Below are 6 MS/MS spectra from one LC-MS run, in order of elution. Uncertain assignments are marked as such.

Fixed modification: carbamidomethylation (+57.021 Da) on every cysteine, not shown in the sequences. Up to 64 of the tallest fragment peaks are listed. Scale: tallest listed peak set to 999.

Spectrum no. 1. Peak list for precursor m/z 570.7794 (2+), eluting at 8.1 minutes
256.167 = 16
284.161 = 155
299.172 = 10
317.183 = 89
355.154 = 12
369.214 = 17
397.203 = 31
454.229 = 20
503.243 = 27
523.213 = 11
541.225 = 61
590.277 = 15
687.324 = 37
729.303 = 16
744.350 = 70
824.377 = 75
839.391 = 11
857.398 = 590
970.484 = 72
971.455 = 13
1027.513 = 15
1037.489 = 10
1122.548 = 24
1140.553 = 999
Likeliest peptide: unidentified
Observed mass: 1139.544 Da

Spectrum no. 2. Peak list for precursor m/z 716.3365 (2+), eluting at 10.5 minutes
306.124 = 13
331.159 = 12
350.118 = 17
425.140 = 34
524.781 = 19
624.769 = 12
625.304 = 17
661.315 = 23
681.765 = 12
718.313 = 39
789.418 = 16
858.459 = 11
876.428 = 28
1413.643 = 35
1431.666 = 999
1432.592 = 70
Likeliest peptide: no confident match
Observed mass: 1430.658 Da

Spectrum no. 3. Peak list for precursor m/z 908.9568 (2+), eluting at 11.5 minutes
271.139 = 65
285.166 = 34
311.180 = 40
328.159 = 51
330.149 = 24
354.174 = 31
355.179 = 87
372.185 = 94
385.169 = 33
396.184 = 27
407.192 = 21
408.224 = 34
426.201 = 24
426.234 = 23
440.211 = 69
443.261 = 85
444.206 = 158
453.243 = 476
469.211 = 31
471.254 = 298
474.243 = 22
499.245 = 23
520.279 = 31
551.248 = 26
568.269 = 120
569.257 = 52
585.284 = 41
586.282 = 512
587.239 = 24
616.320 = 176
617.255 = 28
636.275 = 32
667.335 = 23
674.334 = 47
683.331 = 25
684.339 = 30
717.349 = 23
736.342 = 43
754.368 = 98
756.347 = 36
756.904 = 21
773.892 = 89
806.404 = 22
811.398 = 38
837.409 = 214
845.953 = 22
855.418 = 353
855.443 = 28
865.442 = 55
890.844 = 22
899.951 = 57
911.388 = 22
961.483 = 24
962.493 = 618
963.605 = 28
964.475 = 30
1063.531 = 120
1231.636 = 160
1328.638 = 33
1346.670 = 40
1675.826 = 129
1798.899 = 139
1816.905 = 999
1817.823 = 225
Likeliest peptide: not identified
Observed mass: 1815.899 Da

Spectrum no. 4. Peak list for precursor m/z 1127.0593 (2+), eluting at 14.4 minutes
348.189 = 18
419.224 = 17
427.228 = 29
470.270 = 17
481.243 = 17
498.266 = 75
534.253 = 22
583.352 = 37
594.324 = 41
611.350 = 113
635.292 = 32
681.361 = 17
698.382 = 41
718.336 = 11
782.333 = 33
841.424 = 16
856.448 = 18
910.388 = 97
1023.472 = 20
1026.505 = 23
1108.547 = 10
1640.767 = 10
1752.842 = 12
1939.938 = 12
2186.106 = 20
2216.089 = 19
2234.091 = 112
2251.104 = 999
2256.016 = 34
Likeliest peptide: unassigned
Observed mass: 2252.104 Da
Some peaks fit a peptide that may have been co-isolated: AQLNAISGTGNVTIQM[Oxidation]TDASNK (2+, m/z 1125.56): 348.189 is y3; 419.224 is y4; 427.228 is b4; 498.266 is b5; 534.253 is y5; 611.350 is b6; 698.382 is b7; 782.333 is y7; 856.448 is b9; 910.388 is y8; 1023.472 is y9; 1752.842 is y17

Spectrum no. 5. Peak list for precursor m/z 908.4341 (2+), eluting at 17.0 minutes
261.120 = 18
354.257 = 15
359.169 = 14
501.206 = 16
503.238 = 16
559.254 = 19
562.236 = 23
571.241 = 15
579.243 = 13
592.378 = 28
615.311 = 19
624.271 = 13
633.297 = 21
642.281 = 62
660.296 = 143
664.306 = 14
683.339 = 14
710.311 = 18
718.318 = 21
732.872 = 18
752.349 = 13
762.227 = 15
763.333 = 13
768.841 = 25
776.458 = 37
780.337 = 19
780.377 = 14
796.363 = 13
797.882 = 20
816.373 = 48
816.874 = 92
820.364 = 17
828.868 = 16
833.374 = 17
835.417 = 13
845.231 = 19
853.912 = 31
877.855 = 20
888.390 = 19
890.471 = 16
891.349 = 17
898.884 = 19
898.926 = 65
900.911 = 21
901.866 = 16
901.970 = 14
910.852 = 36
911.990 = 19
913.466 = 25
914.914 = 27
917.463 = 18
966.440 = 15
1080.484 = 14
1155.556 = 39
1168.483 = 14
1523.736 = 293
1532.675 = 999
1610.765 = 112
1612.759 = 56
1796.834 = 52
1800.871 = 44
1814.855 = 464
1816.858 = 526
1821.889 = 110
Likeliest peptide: LAVPPIGQPCYDSENR (tentative, 45%)
Observed mass: 1814.854 Da
Peak labels: 1532.675 is y13; 816.874 is y14++ isotope; 816.373 is y14++; 776.458 is b8; 718.318 is y12++; 1168.483 is y9

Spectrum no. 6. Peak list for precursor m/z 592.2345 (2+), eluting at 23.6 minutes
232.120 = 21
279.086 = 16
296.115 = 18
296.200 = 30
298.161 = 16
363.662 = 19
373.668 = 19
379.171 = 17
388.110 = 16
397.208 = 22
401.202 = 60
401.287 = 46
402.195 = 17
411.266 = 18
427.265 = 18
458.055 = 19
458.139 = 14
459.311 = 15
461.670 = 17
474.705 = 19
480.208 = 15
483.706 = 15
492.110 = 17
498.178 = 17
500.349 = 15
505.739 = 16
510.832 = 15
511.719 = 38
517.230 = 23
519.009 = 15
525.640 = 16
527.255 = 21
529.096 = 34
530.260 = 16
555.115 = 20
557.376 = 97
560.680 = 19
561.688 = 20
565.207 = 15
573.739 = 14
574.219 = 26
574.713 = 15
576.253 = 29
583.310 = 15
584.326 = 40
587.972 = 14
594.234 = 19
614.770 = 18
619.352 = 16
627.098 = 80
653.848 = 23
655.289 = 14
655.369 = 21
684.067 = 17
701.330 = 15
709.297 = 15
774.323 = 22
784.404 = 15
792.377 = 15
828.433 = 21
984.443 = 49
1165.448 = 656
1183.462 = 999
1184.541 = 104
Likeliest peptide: unidentified
Observed mass: 1182.454 Da

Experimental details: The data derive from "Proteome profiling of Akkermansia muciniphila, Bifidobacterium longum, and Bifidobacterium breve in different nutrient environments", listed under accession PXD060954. Biological source: Akkermansia muciniphila ATCC BAA-835. Proteins were digested with trypsin. Spectra from timsTOF Pro.